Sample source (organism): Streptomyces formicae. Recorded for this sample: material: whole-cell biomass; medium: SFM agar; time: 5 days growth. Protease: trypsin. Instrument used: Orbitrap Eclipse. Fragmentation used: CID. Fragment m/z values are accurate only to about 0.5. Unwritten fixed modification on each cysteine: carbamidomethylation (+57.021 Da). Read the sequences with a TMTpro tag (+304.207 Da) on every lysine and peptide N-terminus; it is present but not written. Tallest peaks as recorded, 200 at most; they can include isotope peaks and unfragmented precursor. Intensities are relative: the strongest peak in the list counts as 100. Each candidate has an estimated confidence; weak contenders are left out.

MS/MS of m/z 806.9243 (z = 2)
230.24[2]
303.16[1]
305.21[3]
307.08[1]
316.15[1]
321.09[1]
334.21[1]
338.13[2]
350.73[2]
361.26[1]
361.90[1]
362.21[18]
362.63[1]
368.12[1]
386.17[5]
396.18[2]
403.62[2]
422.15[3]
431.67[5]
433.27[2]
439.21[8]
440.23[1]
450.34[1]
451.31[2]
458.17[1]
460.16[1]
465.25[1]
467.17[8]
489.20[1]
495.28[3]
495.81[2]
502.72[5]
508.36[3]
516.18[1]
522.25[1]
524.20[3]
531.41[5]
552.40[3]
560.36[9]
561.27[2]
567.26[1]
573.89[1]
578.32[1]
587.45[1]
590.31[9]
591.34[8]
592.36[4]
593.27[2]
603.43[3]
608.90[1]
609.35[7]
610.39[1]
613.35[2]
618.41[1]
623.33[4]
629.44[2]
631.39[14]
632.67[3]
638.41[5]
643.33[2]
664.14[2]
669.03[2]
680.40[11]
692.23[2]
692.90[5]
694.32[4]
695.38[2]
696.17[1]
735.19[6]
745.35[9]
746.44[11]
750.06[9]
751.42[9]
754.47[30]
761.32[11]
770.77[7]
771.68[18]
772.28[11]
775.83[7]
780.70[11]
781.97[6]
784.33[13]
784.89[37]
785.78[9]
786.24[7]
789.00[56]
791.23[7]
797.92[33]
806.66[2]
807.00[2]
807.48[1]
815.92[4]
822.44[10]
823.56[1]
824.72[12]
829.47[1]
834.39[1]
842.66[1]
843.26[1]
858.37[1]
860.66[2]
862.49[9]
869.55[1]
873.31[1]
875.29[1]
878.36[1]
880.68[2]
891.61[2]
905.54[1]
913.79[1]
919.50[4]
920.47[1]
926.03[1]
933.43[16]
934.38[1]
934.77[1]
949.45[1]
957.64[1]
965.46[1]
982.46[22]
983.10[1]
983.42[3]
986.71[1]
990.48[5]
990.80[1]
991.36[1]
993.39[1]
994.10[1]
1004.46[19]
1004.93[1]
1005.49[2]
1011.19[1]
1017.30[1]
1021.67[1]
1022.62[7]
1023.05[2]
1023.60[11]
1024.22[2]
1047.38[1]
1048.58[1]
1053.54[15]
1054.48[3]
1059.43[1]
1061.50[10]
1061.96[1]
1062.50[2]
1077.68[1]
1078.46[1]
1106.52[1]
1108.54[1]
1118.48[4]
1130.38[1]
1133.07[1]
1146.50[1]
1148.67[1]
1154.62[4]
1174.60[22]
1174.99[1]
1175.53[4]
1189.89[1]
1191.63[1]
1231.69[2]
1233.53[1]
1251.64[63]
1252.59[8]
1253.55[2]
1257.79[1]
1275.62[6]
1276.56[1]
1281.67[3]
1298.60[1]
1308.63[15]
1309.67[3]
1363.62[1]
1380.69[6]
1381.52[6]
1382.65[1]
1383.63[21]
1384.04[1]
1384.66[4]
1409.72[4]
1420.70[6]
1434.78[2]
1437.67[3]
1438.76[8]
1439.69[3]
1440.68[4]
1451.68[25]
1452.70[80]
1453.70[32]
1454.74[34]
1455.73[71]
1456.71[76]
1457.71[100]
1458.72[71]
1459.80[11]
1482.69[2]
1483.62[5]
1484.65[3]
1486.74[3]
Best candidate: GPTACAAAGITYR, 0.99
PTMs: only the fixed ones
Elemental formula: C63[13C]7H114N18[15N]2O21S
Monoisotopic mass: 1611.8364 Da
Error: -1.4 ppm
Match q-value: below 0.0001
Annotation: 439.21 (y3) | 552.40 (y4) | 609.35 (y5) | 680.40 (y6) | 751.42 (y7) | 822.44 (y8) | 982.46 (y9) | 1053.54 (y10) | 1154.62 (y11) | 1251.64 (y12) | 362.21 (b1) | 560.36 (b3) | 631.39 (b4) | 862.49 (b6) | 933.43 (b7) | 1004.46 (b8) | 1061.50 (b9) | 1174.60 (b10) | 1275.62 (b11) | 1438.76 (b12) | 422.15 (y3-NH3) | 613.35 (b4-H2O) | 1420.70 (b12-H2O) | 603.43 (a4) | 797.92 (parent-H2O^2) | 440.23 (y3 M+1) | 561.27 (b3 M+1) | 610.39 (y5 M+1) | 823.56 (y8 M+1) | 934.38 (b7 M+1) | 1054.48 (y10 M+1) | 1252.59 (y12 M+1) | 1276.56 (b11 M+1) | 1439.69 (b12 M+1)